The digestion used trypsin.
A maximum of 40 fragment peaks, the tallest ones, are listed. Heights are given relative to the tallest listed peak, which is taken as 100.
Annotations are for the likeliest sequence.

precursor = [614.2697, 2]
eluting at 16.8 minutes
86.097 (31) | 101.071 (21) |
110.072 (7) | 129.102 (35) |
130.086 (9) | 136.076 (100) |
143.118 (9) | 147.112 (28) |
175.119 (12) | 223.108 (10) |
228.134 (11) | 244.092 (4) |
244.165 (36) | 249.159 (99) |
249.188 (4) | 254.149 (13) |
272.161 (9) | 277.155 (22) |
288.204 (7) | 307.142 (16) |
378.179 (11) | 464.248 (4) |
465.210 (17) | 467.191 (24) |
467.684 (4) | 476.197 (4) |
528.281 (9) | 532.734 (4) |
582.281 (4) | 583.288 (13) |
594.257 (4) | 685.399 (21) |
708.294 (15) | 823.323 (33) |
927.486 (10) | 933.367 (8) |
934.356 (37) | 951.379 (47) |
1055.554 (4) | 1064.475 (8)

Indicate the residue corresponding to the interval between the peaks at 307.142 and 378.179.
The gap amounts to 71.037; the matching residue is alanine (A) at residue mass 71.037.

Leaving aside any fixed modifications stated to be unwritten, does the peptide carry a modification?
Yes, it carries carbamidomethylation on C9.

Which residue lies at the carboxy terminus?
Lysine, written K.

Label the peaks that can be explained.
ion	m/z
y1	147.112
y2	307.142
y3	378.179
y4	465.210
y5	594.257
y6	708.294
y7	823.323
y8	951.379
y8 2+	476.197
y9	1064.475
y9 2+	532.734
b2	277.155
y1-H2O	129.102
y1-NH3	130.086
y8-H2O	933.367
y8-NH3	934.356
y8-H2O 2+	467.191
y8-NH3 2+	467.684
a2	249.159
int QD	244.092
Imm-L/I	86.097
Imm-Q	101.071
Imm-Y	136.076

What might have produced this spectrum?
YLQDNESAC(cam)K
Assignment confidence: 0.99
Other possibilities: -

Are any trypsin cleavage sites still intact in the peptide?
None.

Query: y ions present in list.
y1, y2, y3, y4, y5, y6, y7, y8 and y9.